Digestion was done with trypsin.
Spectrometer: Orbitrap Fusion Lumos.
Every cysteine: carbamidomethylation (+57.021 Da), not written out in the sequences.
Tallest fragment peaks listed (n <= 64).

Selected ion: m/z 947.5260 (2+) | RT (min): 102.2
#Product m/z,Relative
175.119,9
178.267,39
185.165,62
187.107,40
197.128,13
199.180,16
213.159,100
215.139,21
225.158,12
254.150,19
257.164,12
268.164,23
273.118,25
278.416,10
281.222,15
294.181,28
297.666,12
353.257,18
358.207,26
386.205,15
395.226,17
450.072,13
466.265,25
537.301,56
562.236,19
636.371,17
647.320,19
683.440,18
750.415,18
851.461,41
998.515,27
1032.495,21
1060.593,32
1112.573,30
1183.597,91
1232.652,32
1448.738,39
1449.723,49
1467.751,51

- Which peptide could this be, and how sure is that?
  * VLITGGGIANFTNVAATFK (confidence 99%)

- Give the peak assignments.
  * 185.165 = a2
* 197.128 = int(IT-H2O)
* 213.159 = b2
* 215.139 = int(IT)
* 273.118 = int(TGGG)
* 294.181 = y2
* 386.205 = int(TNVA)
* 395.226 = y3
* 466.265 = y4
* 537.301 = y5
* 636.371 = y6
* 750.415 = y7
* 851.461 = y8
* 998.515 = y9
* 1112.573 = y10
* 1183.597 = y11
* 1449.723 = y15-H2O
* 1467.751 = y15

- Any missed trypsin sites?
  No.